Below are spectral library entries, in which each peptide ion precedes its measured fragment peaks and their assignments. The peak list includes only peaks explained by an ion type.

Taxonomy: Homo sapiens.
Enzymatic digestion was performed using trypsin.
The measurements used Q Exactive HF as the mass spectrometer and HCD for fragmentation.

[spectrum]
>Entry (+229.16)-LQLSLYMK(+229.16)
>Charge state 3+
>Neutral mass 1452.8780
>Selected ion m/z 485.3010
	<peak mz="136.076" i="1.000"/> "imm. Y"
	<peak mz="230.170" i="0.600"/> "intact tag"
	<peak mz="315.259" i="0.146"/> "a1"
	<peak mz="343.254" i="0.433"/> "b1"
	<peak mz="359.249" i="0.021"/> "y1-NH3"
	<peak mz="376.276" i="0.745"/> "y1"
	<peak mz="443.318" i="0.081"/> "a2"
	<peak mz="454.287" i="0.032"/> "b2-NH3"
	<peak mz="471.313" i="0.930"/> "b2"
	<peak mz="507.316" i="0.751"/> "y2"
	<peak mz="556.402" i="0.134"/> "a3"
	<peak mz="584.397" i="0.371"/> "b3"
	<peak mz="643.434" i="0.095"/> "a4"
	<peak mz="653.418" i="0.422"/> "b4-H2O"
	<peak mz="670.380" i="0.333"/> "y3"
	<peak mz="671.429" i="0.575"/> "b4"
	<peak mz="756.518" i="0.065"/> "a5"
	<peak mz="766.502" i="0.071"/> "b5-H2O"
	<peak mz="783.464" i="0.056"/> "y4"
	<peak mz="784.513" i="0.096"/> "b5"
Estimated confidence: near certain, 99%